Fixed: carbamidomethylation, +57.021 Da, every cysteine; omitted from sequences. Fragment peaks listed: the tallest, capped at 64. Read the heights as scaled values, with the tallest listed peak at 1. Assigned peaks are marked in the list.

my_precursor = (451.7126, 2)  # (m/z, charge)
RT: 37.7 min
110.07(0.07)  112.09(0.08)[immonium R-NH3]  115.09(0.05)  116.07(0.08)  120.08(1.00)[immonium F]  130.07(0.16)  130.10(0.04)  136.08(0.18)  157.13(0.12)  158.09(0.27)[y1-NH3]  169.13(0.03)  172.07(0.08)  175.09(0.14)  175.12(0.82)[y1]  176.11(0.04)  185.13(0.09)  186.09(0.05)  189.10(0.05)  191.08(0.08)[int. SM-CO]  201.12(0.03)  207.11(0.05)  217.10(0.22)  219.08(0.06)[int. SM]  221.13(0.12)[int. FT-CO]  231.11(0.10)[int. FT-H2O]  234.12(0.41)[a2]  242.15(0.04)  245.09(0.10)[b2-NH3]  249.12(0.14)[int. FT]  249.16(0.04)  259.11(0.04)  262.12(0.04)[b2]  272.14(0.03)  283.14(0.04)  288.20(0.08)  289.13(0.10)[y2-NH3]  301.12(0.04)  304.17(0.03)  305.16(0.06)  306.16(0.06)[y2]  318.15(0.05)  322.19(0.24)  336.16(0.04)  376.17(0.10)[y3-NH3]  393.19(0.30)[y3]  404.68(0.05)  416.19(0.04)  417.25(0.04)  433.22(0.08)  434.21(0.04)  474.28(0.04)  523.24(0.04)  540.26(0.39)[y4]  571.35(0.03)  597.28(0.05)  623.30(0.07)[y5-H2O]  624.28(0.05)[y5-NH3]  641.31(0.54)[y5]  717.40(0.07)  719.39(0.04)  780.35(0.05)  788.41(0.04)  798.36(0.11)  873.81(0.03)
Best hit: NFTFSMR (prob. 0.99)
Modified residues: none; Formula: C40H59N11O11S; Precursor mass error: -1.1 ppm; Measured neutral mass: 901.411 Da

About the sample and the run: The technique used to fragment the peptides was HCD. Source: synthetic peptides.